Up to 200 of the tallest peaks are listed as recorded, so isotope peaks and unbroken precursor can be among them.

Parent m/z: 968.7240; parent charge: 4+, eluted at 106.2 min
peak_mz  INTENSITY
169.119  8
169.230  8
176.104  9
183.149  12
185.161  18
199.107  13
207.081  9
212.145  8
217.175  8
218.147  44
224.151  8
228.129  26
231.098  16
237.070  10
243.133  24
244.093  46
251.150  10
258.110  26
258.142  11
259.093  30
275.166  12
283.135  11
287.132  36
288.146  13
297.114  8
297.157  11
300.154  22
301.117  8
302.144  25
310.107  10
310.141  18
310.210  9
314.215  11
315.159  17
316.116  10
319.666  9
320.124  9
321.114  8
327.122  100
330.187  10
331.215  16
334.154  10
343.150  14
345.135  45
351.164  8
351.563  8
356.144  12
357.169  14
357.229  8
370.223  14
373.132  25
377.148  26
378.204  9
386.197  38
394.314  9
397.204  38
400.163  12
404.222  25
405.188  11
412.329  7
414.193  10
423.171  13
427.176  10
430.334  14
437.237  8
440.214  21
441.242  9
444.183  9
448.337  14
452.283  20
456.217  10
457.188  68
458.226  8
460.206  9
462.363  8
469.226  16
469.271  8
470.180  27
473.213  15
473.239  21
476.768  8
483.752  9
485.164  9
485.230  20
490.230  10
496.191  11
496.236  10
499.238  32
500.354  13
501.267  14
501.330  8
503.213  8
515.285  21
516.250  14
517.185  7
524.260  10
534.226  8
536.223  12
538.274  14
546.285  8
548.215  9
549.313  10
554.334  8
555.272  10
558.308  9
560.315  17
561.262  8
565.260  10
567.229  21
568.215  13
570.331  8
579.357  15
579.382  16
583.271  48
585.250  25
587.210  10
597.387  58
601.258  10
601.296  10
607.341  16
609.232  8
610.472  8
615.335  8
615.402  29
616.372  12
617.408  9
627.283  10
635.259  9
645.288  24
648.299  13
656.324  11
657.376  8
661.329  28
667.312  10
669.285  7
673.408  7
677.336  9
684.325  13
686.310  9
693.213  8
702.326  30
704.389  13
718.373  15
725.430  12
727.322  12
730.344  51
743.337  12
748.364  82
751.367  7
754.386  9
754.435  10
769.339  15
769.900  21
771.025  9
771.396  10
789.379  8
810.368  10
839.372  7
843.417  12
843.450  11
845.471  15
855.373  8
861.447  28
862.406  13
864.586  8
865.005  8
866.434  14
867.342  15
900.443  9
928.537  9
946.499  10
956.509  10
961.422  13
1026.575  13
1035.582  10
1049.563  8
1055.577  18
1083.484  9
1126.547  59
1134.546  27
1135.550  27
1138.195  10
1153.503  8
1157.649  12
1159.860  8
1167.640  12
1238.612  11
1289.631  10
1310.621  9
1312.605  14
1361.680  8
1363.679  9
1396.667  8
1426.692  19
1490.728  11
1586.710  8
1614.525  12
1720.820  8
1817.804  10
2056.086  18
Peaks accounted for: 218.147 [y2 +AK]; 404.222 [y3 +W]; 661.329 [y5 +QE]; 748.364 [y6 +S]; 861.447 [y7 +L]; 524.260 [y8 2+ +W]; 1134.546 [y9 +S]; 1361.680 [y11 +QV]; 1490.728 [y12 +E]; 1720.820 [y14 +TE]; 244.093 [b3 +GGE]; 373.132 [b4 +E]; 470.180 [b5 +P]; 583.271 [b6 +L]; 1126.547 [b11]; 1312.605 [b12 +W]; 516.250 [y4-NH3]; 730.344 [y6-H2O]; 843.450 [y7-H2O]; 900.443 [y15-H2O 2+]; 565.260 [b6-H2O]; 555.272 [a6]; 258.142 [int VTG]; 287.132 [int TGQ]; 300.154 [int EGL]; 316.116 [int GEE]; 356.144 [int EEP]; 397.204 [int LPEG]; 437.237 [int EPLP]; 458.226 [int LSQE]; 469.226 [int EEPL]; 585.250 [int PTEEQ]; 607.341 [int PLPEGL]; 1135.550 [y9 M+1]
First choice: GGEEPLPEGLFWLLVTGQMPTEEQVSWLSQEWAK (confidence 90%)
PTMs: none | Molecular formula: C178H263N41O54S | Mass error: -3.8 ppm | Cleavages seen: 16 of 33 | Neutral mass: 3870.867 Da

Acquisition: Material from Rattus norvegicus was analysed. Experimental condition: strain: Sprague-Dawley; material: liver tissue. Digestion was done with trypsin. Instrument used: impact II.